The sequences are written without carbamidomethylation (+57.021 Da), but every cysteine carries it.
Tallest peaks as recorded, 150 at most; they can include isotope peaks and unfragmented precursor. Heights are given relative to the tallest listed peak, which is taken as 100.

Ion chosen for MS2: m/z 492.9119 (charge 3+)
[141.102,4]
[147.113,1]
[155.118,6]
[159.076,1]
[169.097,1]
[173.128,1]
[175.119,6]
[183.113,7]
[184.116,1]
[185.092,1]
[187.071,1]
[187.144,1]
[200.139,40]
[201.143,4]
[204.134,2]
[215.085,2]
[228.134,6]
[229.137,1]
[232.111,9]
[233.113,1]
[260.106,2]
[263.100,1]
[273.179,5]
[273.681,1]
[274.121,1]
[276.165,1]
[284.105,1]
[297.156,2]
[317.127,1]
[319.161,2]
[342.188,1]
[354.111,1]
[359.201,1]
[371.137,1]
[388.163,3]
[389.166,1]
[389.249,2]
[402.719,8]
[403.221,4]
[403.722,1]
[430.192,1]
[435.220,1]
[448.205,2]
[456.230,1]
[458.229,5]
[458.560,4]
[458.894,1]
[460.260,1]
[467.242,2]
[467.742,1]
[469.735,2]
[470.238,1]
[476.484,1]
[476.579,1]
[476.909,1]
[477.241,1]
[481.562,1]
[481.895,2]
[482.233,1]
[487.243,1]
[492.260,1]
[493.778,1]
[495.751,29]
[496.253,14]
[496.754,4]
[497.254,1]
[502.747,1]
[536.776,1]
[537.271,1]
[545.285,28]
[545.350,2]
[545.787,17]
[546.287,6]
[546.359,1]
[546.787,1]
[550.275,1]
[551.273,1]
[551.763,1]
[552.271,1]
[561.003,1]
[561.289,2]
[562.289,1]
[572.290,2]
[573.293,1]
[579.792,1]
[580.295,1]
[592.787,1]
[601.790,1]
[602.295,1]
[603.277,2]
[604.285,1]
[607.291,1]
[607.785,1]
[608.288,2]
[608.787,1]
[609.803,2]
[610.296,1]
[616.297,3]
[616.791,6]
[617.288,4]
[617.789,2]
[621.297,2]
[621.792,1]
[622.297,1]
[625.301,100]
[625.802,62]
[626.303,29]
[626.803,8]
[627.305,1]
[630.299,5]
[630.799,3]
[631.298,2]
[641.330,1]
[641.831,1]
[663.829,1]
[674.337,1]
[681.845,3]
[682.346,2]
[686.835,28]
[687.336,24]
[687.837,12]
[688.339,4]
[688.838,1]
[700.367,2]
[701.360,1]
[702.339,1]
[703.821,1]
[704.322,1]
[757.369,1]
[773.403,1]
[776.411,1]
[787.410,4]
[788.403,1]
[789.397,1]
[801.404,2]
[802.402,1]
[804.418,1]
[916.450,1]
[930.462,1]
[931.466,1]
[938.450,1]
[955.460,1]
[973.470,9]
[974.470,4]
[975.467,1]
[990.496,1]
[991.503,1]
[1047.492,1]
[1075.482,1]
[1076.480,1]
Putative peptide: NICVGESGDRLTR (0.99)
Mods: only the fixed ones | Chemical formula: C58H101N21O22S | Monoisotopic mass: 1475.7151 Da | Matched intensity: 70% | Bonds covered: 11 of 12 | Protein match: Large ribosomal subunit protein uL5 (RPL11, P62913) | Protein positions: 23-35 | Neutral mass: 1475.714 Da | Stretches of unproven order: G8-D9
Fragment assignments: 625.301: y11²⁺, 625.802: y11²⁺ iso1, 200.139: a2, 495.751: y9²⁺, 626.303: y11²⁺ iso2, 545.285: y10²⁺, 545.787: y10²⁺ iso1, 496.253: y9²⁺ iso1, 232.111: internal CV-CO, 973.470: y9-NH3, 626.803: y11²⁺ iso3, 402.719: y7²⁺, 228.134: b2, 616.791: y11-NH3²⁺, 175.119: y1, 546.287: y10²⁺ iso2, 273.179: y4²⁺, 201.143: a2 iso1, 974.470: y9-NH3 iso1, 403.221: y7²⁺ iso1, 496.754: y9²⁺ iso2, 787.410: y7-NH3, 617.288: y11-NH3²⁺ iso1, 616.297: y11-H2O²⁺, 388.163: b3, 681.845: y12²⁺, 260.106: internal CV, 467.242: y8²⁺, 682.346: y12²⁺ iso1, 545.350: y4, 700.367: y6-NH3, 389.249: y3, 617.789: y11-NH3²⁺ iso2, 990.496: y9, 273.681: y4²⁺ iso1, 916.450: y8-NH3, 975.467: y9-NH3 iso2, 317.127: internal CVG, 233.113: internal CV-CO iso1, 371.137: b3-NH3, 359.201: y6²⁺, 536.776: y10-NH3²⁺, 187.071: internal GE, 274.121: internal IC, 497.254: y9²⁺ iso3, 467.742: y8²⁺ iso1, 276.165: y2, 229.137: b2 iso1, 159.076: internal GE-CO, 546.787: y10²⁺ iso3, 403.722: y7²⁺ iso2, 991.503: y9 iso1, 389.166: b3 iso1

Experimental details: The sample originates from Homo sapiens. Conditions of this sample: strain: NB4; material: cells; medium: RPMI-1640; method: label-free nanoLC-MS/MS, Q Exactive, Top10 HCD. Precursors were fragmented using HCD.